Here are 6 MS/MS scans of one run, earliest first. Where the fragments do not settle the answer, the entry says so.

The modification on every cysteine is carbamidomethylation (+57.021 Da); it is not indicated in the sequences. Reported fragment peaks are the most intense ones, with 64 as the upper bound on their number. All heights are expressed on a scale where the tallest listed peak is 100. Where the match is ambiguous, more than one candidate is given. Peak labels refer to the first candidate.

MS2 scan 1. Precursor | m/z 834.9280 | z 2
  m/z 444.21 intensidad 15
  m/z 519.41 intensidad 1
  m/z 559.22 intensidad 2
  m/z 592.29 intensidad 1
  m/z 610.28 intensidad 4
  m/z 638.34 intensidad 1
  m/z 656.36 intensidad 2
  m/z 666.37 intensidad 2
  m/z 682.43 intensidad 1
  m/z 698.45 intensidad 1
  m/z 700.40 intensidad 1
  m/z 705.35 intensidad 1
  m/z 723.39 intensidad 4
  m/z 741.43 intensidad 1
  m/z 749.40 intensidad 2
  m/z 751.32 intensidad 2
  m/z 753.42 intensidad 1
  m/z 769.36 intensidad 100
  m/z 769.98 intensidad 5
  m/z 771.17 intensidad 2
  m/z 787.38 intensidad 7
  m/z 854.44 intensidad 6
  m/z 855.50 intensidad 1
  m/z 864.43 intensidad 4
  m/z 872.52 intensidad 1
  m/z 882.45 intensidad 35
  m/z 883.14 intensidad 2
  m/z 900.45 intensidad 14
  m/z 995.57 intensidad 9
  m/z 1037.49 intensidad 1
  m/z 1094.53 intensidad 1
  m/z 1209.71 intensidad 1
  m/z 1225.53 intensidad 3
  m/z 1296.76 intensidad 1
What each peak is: 769.36 y7, 882.45 y8, 444.21 y4, 900.45 b9, 995.57 y9, 787.38 b8, 864.43 y8-H2O, 1225.53 b12, 559.22 y5, 751.32 y7-H2O
Peptide: EAATSS(fo)VLLPLDPGDR
Estimated confidence: 70%
Other possibilities: EAATS(fo)SVLLPLDPGDR (10%); (fo)-EAATSSVLLPLDPGDR (5%)

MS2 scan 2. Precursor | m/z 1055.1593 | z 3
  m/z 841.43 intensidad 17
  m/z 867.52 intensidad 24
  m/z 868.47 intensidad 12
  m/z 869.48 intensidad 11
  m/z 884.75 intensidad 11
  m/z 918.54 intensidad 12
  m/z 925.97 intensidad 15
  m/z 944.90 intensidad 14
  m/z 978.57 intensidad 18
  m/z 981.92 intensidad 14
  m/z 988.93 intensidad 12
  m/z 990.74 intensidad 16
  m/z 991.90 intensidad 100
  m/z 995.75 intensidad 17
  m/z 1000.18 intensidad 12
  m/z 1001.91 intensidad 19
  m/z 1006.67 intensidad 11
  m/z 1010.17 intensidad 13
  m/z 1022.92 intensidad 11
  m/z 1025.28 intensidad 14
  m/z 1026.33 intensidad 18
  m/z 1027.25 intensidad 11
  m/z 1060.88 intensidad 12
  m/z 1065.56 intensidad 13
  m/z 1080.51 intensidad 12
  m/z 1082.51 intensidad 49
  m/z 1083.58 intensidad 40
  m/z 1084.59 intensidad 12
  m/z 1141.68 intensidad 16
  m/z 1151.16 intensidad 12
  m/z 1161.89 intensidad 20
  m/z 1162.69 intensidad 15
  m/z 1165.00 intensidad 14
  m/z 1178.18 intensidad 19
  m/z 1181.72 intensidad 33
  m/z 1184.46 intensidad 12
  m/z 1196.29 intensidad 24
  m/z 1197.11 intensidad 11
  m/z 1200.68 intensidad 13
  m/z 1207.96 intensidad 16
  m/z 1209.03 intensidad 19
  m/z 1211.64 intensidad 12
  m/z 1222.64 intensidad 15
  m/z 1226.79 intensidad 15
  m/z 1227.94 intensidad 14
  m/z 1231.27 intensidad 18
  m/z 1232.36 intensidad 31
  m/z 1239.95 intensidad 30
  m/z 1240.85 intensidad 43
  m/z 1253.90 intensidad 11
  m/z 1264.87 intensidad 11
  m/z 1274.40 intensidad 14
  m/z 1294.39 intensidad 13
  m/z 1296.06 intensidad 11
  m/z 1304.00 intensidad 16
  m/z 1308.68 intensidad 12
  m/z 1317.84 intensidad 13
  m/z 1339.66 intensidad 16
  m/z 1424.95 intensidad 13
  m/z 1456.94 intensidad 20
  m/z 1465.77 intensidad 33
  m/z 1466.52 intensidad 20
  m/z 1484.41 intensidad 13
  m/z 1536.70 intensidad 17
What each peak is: 991.90 b17²⁺, 1082.51 y10, 1083.58 y10 isotope, 1181.72 y11, 867.52 y8, 1161.89 y21²⁺, 841.43 b7, 1536.70 b13, 925.97 b16²⁺, 1065.56 y10-NH3, 868.47 y8 isotope, 1308.68 b11
Peptide: TLGYQYDPEQLDLAENMVSQNDGSFISK isolated at M+1
Estimated confidence: 85%
Other possibilities: something unlisted (15%)

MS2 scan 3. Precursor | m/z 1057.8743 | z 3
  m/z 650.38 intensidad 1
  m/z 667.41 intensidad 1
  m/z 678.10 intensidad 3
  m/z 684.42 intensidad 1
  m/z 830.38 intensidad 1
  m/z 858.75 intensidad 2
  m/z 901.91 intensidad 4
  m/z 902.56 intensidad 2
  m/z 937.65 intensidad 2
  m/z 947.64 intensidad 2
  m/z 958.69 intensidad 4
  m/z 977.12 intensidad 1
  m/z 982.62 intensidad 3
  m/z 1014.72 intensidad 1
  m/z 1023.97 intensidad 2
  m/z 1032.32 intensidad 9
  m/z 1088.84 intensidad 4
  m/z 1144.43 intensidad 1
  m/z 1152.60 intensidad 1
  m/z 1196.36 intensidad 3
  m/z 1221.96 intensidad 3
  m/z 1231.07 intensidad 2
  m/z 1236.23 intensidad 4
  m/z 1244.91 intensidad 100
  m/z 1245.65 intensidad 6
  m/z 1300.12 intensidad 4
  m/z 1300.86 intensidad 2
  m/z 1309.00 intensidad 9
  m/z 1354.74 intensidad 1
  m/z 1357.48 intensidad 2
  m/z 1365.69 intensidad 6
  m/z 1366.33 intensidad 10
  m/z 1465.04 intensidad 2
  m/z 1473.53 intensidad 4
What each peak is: 1244.91 y21²⁺, 1032.32 y17²⁺, 1309.00 y22²⁺, 1365.69 y23²⁺, 1088.84 y18²⁺, 958.69 y16²⁺, 1473.53 y25²⁺, 901.91 y15²⁺, 1196.36 y20²⁺, 678.10 y11²⁺, 982.62 y25³⁺
Peptide: LLSQNQPSQIFLSMS(fo)DNFRPVQPLNNR
Estimated confidence: 55%
Other possibilities: LLSQNQPSQIFLS(fo)MSDNFRPVQPLNNR (30%); something unlisted (15%)

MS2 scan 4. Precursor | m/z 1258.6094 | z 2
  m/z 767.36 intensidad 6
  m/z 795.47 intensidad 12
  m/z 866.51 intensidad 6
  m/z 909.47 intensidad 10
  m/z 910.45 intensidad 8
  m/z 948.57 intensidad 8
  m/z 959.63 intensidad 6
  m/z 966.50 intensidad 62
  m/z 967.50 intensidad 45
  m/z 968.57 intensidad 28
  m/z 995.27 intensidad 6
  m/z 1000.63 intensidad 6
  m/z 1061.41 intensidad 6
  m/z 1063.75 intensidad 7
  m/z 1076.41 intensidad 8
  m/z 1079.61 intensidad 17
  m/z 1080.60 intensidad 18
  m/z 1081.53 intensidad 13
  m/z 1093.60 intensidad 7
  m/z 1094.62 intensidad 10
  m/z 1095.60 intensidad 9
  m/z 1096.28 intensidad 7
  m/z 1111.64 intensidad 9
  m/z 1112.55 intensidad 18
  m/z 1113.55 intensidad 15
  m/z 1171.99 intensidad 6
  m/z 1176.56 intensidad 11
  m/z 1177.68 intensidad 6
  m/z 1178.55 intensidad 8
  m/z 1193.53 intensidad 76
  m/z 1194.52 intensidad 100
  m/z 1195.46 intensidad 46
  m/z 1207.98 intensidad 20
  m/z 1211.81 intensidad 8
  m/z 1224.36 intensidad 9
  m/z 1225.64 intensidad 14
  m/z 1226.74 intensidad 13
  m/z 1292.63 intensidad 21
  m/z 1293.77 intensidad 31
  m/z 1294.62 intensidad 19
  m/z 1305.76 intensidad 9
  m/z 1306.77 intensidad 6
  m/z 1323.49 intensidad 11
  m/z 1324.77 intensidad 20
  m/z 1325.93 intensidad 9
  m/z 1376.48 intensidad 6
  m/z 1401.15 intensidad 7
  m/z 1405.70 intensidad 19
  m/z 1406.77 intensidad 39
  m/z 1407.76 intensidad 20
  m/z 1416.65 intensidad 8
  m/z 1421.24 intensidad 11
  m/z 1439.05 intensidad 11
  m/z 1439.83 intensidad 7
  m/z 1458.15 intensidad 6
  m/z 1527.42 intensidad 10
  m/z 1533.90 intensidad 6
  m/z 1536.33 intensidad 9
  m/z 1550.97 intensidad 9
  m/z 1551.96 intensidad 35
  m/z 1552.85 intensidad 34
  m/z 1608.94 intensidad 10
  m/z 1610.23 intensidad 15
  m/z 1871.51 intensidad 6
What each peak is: 1193.53 y10, 966.50 y8, 967.50 y8 isotope, 1292.63 y11, 1405.70 y12, 1079.61 y9, 795.47 y6, 1176.56 y10-NH3, 1094.62 b9-NH3, 909.47 y7, 1111.64 b9, 1305.76 b11-H2O, 1550.97 b13, 1093.60 b9-H2O, 1177.68 y10-NH3 isotope, 1533.90 b13-NH3, 1061.41 y9-H2O, 866.51 b7-H2O
Peptide: TMIIYFDQVLVNIGNNFDS(fo)ER
Estimated confidence: 35%
Other possibilities: something unlisted (65%)

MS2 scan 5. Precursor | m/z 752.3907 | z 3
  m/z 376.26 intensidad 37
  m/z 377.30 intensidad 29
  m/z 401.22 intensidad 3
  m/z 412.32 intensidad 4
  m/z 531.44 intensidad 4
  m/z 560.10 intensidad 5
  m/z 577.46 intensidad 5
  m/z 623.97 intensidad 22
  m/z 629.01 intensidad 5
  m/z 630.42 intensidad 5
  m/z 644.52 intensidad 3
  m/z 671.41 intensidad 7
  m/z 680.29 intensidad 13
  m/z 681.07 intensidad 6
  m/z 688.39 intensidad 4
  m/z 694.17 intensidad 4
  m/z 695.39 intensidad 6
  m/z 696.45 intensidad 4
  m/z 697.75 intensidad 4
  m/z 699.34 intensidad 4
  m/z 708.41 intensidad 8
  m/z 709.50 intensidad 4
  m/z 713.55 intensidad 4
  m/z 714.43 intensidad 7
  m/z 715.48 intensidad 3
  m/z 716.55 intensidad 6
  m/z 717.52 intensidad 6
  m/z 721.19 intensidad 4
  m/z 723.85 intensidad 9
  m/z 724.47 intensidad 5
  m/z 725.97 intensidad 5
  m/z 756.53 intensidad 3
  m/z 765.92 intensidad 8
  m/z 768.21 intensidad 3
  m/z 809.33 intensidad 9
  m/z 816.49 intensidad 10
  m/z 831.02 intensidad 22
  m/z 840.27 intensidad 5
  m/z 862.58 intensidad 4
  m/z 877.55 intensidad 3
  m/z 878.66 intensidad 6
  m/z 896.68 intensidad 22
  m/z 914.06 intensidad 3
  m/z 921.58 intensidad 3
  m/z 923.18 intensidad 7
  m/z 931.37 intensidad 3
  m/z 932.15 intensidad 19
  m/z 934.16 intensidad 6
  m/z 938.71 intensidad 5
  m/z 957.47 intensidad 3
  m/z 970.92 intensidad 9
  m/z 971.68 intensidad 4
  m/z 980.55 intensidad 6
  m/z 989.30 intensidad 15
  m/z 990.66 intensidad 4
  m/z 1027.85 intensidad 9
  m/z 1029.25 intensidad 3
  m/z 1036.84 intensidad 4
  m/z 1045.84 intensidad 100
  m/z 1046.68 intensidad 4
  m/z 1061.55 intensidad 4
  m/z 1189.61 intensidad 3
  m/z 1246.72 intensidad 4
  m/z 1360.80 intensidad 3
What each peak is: 1045.84 b20²⁺, 376.26 y3-NH3, 623.97 b12²⁺, 831.02 b16-H2O²⁺, 896.68 b17²⁺ or y8, 932.15 b18²⁺, 989.30 b19²⁺, 680.29 b13²⁺, 809.33 y7, 723.85 b14²⁺, 708.41 y6, 717.52 b7, 577.46 y5, 630.42 b6, 990.66 b9, 1246.72 b12, 1061.55 b10, 709.50 y6 isotope, 531.44 b10²⁺, 877.55 b8, 1189.61 b11
Peptide: LGFIAQSCLAQGLSTMLANLF
Estimated confidence: 99%

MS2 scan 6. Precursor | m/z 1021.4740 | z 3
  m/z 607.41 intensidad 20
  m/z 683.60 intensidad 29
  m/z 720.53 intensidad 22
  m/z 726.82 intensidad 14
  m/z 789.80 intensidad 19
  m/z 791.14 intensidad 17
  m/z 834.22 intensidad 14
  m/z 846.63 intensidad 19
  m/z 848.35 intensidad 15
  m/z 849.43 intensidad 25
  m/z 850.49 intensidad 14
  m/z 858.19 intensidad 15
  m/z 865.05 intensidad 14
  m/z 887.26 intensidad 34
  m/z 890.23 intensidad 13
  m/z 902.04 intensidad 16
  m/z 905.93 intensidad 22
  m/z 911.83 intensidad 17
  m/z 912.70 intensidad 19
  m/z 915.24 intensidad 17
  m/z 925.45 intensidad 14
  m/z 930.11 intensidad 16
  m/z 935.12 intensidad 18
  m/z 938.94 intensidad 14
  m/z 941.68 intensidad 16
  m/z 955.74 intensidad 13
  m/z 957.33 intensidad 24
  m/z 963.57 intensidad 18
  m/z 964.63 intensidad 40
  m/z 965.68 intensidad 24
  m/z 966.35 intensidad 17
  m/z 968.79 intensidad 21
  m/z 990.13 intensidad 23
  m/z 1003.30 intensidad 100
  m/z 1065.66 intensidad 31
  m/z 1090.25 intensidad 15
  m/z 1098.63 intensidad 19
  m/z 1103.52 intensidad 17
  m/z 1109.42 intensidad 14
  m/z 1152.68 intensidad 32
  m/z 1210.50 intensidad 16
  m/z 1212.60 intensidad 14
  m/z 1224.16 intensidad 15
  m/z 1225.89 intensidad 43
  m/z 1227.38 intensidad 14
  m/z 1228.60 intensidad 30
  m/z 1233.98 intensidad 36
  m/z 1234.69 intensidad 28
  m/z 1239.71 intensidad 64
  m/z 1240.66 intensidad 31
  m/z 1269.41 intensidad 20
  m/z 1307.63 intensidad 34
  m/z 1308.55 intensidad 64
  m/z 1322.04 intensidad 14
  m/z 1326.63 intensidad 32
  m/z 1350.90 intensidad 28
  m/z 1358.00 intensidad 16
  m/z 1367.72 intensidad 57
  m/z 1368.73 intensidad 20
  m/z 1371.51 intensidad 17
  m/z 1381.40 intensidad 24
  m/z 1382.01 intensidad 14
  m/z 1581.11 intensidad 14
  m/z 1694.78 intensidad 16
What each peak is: 1239.71 y11, 1367.72 y12, 964.63 y8, 1233.98 y21²⁺, 1307.63 y22²⁺, 1152.68 y10, 1065.66 y9, 1240.66 y11 isotope, 849.43 y7, 965.68 y8 isotope, 1381.40 y23²⁺, 990.13 b17-H2O²⁺, 720.53 y6, 607.41 y5, 1368.73 y12 isotope, 789.80 y14²⁺, 846.63 y15²⁺, 915.24 y16²⁺, 911.83 b15²⁺, 1694.78 b14, 850.49 y7 isotope, 955.74 b16²⁺
Peptide: GNEFFCYDLSHNPIQSSTDEITLAFR isolated at M+1
Estimated confidence: 55%
Other possibilities: GN(deam)EFFCYDLSHNPIQSSTDEITLAFR (25%); something unlisted (20%)

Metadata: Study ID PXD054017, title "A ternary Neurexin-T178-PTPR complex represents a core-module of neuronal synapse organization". The study's record names Mus musculus and Rattus norvegicus. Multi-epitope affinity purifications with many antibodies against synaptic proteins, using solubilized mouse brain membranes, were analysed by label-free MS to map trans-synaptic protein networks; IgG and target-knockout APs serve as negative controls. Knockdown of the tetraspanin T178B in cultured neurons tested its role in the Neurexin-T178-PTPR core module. Experimental condition: material: brain membrane fraction; treatment: affinity purification with anti-NRX1-3; method: Orbitrap Elite, CID top10. Protease for the digest: trypsin. How were the ions fragmented? By CID. Fragment masses are of low resolution, good to about 0.5 m/z.